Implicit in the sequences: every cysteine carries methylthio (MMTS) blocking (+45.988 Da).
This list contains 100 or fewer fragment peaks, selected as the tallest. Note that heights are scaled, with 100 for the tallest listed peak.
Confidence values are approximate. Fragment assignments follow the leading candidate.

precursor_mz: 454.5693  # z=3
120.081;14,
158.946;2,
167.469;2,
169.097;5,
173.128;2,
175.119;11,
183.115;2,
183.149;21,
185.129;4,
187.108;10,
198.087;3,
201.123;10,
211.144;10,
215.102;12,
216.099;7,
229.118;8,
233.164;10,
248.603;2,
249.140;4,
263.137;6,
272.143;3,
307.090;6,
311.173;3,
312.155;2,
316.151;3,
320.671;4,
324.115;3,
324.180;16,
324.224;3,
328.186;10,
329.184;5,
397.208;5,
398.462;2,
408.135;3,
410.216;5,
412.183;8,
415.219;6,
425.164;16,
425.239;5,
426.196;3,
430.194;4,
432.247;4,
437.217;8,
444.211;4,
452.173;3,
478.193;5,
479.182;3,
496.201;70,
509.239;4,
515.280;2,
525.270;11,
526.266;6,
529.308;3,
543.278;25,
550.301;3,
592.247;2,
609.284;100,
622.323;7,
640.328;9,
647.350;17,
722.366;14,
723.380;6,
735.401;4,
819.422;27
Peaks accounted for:
175.119,y(1) +R
324.115,y(2) +C
425.164,y(3) +T
496.201,y(4) +A
248.603,y(4)²⁺
609.284,y(5) +I
722.366,y(6) +L
819.422,y(7) +P
410.216,y(7)²⁺
215.102,b(2) +VD
328.186,b(3) +L
415.219,b(4) +S
543.278,b(5) +Q
640.328,b(6) +P
307.090,y(2)-NH3
408.135,y(3)-NH3
478.193,y(4)-H2O
397.208,b(4)-H2O
525.270,b(5)-H2O
622.323,b(6)-H2O
735.401,b(7)-H2O
187.108,a(2)
515.280,a(5)
173.128,internal LS-CO
183.149,internal PL-CO
185.129,internal IA
198.087,internal SQ-H2O
201.123,internal LS
211.144,internal PL
216.099,internal SQ
229.118,internal DL
311.173,internal LSQ-H2O
316.151,internal DLS
329.184,internal LSQ
444.211,internal DLSQ
Proposed peptide: VDLSQPLIATCR
Probability: 99%
PTMs: only the fixed ones
Formula: C57H100N16O18S2
Calculated monoisotopic mass: 1360.6843 Da
Error: +1.3 ppm
Intensity explained: 74%
Backbone bonds with an ion: 10 of 11
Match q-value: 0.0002
Protein: Thiosulfate sulfurtransferase (Tst, P24329)
Location: 238-249
Organism: Rattus norvegicus

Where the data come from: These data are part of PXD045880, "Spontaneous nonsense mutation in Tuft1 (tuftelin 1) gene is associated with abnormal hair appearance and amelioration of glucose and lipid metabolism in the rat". The sample was sourced from Rattus norvegicus. Recorded for this sample: strain: BXH6 recombinant inbred; material: liver; genotype: Tuft1 nonsense mutant. The proteins were cleaved with trypsin. Note that the data were acquired on Orbitrap Exploris 480 with HCD fragmentation.